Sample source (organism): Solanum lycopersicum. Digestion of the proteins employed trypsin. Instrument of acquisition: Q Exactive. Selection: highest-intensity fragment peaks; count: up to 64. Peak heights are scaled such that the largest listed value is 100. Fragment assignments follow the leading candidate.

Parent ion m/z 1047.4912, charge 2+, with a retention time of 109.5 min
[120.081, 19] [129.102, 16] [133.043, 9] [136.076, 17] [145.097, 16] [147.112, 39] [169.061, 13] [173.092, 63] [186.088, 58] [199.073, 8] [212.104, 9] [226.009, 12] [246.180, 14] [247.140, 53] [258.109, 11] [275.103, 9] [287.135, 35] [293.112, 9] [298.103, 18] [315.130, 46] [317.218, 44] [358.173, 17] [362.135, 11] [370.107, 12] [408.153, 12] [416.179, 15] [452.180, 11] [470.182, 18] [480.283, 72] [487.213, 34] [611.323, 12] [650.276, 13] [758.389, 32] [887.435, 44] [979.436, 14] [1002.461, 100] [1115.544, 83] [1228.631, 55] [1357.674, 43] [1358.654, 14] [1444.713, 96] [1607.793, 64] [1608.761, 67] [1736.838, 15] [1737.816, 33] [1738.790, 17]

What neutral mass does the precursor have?
2092.968 Da, where the mass equals 2 times (m/z − 1.00728).

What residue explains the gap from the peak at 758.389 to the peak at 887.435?
Delta = 129.046; match: glutamate (E) (residue mass 129.043).

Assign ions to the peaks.
- 147.112: y1 +K
- 246.180: y2 +V
- 317.218: y3 +A
- 480.283: y4 +Y
- 611.323: y5 +M
- 758.389: y6 +F
- 887.435: y7 +E
- 1002.461: y8 +D
- 1115.544: y9 +L
- 1228.631: y10 +L
- 1357.674: y11 +E
- 1444.713: y12 +S
- 173.092: b2 +AT
- 358.173: b4 +GQ
- 487.213: b5 +E
- 650.276: b6 +Y
- 979.436: b9 +SEL
- 129.102: y1-H2O
- 212.104: b3-H2O
- 470.182: b5-NH3
- 145.097: a2
- 186.088: internal GQ
- 258.109: internal QE
- 275.103: internal EY-H2O
- 287.135: internal TGQ
- 293.112: internal EY
- 315.130: internal GQE
- 416.179: internal TGQE
- 120.081: immonium F
- 136.076: immonium Y

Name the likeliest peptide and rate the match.
ATGQEYSELLDEFMYAVK
Posterior probability: 99%
Other candidates: none

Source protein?
NADP-dependent malic enzyme, chloroplastic (P37222), residues 236 to 253 (not unique: other genes encoding it, 2).

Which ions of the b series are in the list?
b2, b4, b5, b6 and b9.